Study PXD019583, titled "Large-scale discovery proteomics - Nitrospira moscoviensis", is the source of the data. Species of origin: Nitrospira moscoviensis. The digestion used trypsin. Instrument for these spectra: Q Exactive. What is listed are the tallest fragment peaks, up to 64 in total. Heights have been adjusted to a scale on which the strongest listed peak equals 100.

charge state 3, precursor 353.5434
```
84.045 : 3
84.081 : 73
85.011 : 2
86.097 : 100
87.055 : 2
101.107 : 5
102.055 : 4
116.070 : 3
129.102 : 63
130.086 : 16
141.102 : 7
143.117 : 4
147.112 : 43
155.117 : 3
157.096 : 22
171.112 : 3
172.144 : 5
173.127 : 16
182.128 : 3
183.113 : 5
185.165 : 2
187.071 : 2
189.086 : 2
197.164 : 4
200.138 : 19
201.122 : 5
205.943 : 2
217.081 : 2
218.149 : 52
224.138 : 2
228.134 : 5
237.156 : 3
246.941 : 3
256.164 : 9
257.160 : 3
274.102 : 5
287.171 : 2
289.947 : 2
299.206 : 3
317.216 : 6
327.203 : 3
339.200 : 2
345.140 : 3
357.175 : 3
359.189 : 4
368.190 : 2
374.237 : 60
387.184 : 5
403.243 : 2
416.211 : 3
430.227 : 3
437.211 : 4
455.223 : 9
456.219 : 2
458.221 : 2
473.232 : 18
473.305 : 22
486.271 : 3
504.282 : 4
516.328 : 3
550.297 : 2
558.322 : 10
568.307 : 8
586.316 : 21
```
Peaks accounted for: imm E-H2O = 84.045; imm K-NH3 = 84.081; imm L/I = 86.097; a1 = 101.107; imm E = 102.055; y1-H2O = 129.102; y1-NH3 = 130.086; int. GL-CO = 143.117; y1 = 147.112; int. VG = 157.096; int. GL = 171.112; a2 = 172.144; b2-H2O = 182.128; b2-NH3 = 183.113; int. EG = 187.071; int. SE-CO = 189.086; b2 = 200.138; y2-NH3 = 201.122; int. SE = 217.081; y2 = 218.149; int. GVA = 228.134; y5++ = 237.156; int. VGV = 256.164; int. SEG = 274.102; b3 = 287.171; y3-H2O = 299.206; y3 = 317.216; int. GLVG = 327.203; int. ASEG = 345.140; y4 = 374.237; int. SEGL = 387.184; b4 = 416.211; b5-H2O = 455.223; b5 = 473.232; y5 = 473.305; a6 = 558.322; b6-H2O = 568.307; b6 = 586.316
ID: KASEGLVGVAK - 99%
PTMs: none; Molecular formula: C46H83N13O15; Calculated monoisotopic mass: 1057.6132 Da; Share of listed intensity explained: 88%; Bonds covered: 9 of 10; Residues the ladder does not order: K1-A2